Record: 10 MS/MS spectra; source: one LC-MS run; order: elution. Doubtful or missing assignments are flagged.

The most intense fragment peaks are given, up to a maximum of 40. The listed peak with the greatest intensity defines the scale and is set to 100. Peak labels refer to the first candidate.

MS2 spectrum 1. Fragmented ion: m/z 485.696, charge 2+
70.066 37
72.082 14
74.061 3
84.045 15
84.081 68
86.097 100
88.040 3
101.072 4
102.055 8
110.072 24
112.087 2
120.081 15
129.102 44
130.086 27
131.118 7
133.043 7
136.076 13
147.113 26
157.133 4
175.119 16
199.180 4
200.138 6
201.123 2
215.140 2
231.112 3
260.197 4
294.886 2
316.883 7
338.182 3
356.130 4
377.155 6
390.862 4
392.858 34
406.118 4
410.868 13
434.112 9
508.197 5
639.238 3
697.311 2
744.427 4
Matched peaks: no assignments
Suggested sequence: unassigned

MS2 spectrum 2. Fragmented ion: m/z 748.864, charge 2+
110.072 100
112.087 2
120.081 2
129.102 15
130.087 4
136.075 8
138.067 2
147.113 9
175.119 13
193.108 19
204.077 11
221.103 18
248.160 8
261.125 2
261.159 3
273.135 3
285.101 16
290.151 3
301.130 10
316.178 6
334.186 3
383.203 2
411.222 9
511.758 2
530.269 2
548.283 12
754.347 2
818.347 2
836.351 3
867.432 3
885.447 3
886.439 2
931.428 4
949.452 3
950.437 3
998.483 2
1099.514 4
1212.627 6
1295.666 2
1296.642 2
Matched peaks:
y1+: 147.11
y2+: 248.16
y3+: 411.22
y11+: 1295.67
y1-H2O+: 129.10
y1-NH3+: 130.09
immonium R-NH3: 112.09
immonium Y: 136.08
Suggested sequence: SNMRPQGLSDYTK [50%]

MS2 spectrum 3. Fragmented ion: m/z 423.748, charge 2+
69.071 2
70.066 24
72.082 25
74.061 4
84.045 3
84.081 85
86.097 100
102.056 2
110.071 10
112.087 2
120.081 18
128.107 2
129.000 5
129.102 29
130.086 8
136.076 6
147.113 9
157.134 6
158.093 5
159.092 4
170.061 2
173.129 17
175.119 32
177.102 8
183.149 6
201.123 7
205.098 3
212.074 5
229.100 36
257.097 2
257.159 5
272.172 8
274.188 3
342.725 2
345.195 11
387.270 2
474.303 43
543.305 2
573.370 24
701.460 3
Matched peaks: no assignments
Suggested sequence: no peptide assigned

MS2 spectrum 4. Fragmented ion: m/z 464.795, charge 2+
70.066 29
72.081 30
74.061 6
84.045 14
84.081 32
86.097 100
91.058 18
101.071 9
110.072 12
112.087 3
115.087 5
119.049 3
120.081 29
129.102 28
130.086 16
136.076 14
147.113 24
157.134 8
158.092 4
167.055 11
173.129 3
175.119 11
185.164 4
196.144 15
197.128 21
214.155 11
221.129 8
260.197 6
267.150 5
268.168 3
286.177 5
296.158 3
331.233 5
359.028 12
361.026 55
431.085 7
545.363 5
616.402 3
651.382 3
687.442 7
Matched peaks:
y1+: 147.11
y2+: 260.20
y3+: 331.23
y5+: 545.36
y6+: 616.40
y7+: 687.44
y1-H2O+: 129.10
y1-NH3+: 130.09
b3-NH3+: 296.16
b7-H2O+: 651.38
a1+: 101.07
a2+: 214.16
internal-ATL: 286.18
immonium T: 74.06
immonium Q-NH3: 84.05
immonium K-NH3: 84.08
immonium L/I: 86.10
Suggested sequence: QLAATLALK [95%]
Monoisotopic mass: 927.5753 Da
Matched intensity: 47%
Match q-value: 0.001

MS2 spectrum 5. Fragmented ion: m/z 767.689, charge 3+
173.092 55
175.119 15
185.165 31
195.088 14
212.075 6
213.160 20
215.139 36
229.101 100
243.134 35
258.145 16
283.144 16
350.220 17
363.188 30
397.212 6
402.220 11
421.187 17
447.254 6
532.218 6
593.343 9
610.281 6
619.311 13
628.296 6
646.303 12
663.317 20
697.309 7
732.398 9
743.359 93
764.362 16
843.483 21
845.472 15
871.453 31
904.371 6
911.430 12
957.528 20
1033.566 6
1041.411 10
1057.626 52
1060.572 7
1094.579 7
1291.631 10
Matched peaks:
y3+: 363.19
y7+: 764.36
y8+: 911.43
b2+: 213.16
b3+: 350.22
y2-H2O+: 258.15
y3-H2O++: 173.09
a2+: 185.17
Suggested sequence: VLHGAASHSMFDHFC[Carbamidomethyl]AGISEK [90%]
Monoisotopic mass: 2300.0467 Da
Matched intensity: 24%
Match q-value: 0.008

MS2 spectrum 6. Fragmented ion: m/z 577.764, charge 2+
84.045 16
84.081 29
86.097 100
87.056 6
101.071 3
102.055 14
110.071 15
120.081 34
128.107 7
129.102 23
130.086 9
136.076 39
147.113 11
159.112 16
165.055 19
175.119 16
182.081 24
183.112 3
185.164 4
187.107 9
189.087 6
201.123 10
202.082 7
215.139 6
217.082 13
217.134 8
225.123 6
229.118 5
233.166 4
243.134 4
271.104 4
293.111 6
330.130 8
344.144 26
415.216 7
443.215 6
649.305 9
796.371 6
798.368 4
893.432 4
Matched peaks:
y1+: 182.08
b2+: 229.12
b3+: 344.14
b4+: 443.22
y2-H2O+: 293.11
a2+: 201.12
a4+: 415.22
internal-DDV: 330.13
immonium E-H2O: 84.05
immonium L/I: 86.10
immonium N: 87.06
immonium E: 102.06
immonium Y: 136.08
Suggested sequence: IDDVISNSEY [70%]

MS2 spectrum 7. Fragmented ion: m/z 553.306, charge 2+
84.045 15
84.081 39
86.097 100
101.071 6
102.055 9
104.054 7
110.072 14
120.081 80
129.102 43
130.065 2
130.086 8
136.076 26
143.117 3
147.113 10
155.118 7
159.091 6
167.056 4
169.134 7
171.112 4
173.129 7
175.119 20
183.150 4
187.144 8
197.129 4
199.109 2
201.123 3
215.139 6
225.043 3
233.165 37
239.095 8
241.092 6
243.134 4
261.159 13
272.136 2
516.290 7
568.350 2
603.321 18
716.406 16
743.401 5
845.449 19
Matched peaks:
y1+: 175.12
y5+: 516.29
y6+: 603.32
y7+: 716.41
y8+: 845.45
b2+: 261.16
y2-NH3+: 272.14
a2+: 233.17
internal-GI-CO: 143.12
internal-GI: 171.11
internal-LS-CO: 173.13
internal-LS: 201.12
internal-LE-CO: 215.14
internal-LE: 243.13
immonium E-H2O: 84.05
immonium L/I: 86.10
immonium E: 102.06
immonium F: 120.08
Suggested sequence: FLELSGGINR [85%]
Monoisotopic mass: 1104.5928 Da
Matched intensity: 62%
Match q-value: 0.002

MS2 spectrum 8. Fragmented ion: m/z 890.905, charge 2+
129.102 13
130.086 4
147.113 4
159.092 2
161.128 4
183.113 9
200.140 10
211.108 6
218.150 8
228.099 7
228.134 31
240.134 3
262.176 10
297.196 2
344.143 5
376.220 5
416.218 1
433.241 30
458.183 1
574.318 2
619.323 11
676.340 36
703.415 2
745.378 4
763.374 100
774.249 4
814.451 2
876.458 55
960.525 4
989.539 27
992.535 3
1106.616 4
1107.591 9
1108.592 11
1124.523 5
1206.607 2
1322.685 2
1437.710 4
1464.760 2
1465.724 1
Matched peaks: no assignments
Suggested sequence: no peptide assigned

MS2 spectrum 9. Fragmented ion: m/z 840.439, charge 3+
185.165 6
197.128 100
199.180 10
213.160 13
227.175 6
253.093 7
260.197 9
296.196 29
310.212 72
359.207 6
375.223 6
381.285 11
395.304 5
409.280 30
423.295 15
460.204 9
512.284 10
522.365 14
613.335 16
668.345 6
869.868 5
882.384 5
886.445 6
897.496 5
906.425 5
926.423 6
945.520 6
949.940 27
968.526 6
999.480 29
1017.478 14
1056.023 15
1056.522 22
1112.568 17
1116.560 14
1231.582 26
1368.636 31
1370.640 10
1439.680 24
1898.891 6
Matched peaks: no assignments
Suggested sequence: no peptide assigned

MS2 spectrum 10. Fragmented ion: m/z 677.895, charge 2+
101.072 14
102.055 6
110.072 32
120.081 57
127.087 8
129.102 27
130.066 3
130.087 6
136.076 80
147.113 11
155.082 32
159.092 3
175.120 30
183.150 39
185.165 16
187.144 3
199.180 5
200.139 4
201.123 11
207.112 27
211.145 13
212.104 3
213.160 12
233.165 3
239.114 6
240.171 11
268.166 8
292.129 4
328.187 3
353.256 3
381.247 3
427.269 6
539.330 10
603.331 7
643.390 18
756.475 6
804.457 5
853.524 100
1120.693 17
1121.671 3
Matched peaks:
y1+: 175.12
y6+: 643.39
y7+: 756.48
y8+: 853.52
y8++: 427.27
y11+: 1120.69
b3+: 292.13
a2+: 207.11
internal-GP-CO: 127.09
internal-GP: 155.08
internal-PI-CO: 183.15
internal-PI: 211.15
internal-GPI: 268.17
immonium Q: 101.07
immonium F: 120.08
Suggested sequence: SFGPIPLGLIQGR [80%]

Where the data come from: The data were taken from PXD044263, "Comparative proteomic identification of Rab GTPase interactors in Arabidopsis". Origin (species): Arabidopsis thaliana. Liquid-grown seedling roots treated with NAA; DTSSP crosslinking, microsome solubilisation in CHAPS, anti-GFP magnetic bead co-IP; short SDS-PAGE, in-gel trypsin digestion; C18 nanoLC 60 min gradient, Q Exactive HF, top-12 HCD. Protease used: trypsin.